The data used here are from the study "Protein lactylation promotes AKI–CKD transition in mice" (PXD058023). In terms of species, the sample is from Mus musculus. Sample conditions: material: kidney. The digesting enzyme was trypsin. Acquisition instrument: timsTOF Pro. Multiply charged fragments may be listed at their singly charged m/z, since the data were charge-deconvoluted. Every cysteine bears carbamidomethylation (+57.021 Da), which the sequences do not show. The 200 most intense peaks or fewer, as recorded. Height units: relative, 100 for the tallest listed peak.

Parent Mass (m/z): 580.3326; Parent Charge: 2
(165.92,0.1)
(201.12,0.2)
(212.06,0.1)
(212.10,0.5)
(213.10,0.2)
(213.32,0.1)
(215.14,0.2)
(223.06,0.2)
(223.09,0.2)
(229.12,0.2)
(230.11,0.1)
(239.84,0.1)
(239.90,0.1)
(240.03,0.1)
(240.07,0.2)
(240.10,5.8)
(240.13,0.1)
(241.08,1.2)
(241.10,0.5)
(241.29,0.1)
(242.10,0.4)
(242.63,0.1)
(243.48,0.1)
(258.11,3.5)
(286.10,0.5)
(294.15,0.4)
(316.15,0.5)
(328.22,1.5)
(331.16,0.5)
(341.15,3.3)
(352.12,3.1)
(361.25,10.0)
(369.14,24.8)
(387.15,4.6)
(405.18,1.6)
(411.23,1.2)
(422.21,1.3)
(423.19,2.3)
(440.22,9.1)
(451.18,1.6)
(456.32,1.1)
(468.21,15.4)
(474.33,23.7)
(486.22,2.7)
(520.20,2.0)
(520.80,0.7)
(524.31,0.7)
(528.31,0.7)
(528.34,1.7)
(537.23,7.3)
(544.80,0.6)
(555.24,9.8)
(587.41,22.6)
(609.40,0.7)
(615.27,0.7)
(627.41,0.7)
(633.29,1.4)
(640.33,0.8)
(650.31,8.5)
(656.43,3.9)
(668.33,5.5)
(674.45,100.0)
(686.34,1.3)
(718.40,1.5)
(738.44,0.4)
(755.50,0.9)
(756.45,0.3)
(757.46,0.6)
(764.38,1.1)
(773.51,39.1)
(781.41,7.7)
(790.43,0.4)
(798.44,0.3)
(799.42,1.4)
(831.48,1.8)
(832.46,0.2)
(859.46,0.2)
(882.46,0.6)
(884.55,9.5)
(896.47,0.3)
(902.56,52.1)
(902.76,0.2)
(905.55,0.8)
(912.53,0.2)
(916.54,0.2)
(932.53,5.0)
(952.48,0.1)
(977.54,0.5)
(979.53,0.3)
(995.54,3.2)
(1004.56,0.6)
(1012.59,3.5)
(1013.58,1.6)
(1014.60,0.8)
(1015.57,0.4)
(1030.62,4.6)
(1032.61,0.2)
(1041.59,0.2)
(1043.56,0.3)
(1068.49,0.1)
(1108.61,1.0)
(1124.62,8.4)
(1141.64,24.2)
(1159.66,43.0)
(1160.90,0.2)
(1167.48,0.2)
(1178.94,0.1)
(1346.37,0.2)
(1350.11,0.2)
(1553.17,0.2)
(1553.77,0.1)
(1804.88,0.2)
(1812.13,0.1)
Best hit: EQEVSILK[hydroxyisobutyryl]K - probable, 90%
Mass error: +0.9 ppm; Intensity explained: 79%; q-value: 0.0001; Species: Mus musculus; Precursor neutral mass: 1158.651 Da; Order taken from the database: K8-K9
Labelled peaks: int. SI at 201.12, int. EV at 229.12, a2 at 230.11, b2-18 at 240.10, b2-17 at 241.08, b2-18 isotope at 241.10, b2 at 258.11, int. EVS at 316.15, int. LK[hydroxyisobutyryl] at 328.22, y2 at 361.25, b3-18 at 369.14, b3 at 387.15, y3-18 at 456.32, b4-18 at 468.21, y3 at 474.33, b4 at 486.22, int. SILK[hydroxyisobutyryl] at 528.34, b5-18 at 555.24, y4 at 587.41, y5-18 at 656.43, b6-18 at 668.33, y5 at 674.45, b6 at 686.34, y6-18 at 755.50, y6 at 773.51, b7-18 at 781.41, b7 at 799.42, y7-18 at 884.55, y7 at 902.56, b8-18 at 995.54, y8 at 1030.62, prec at 1159.66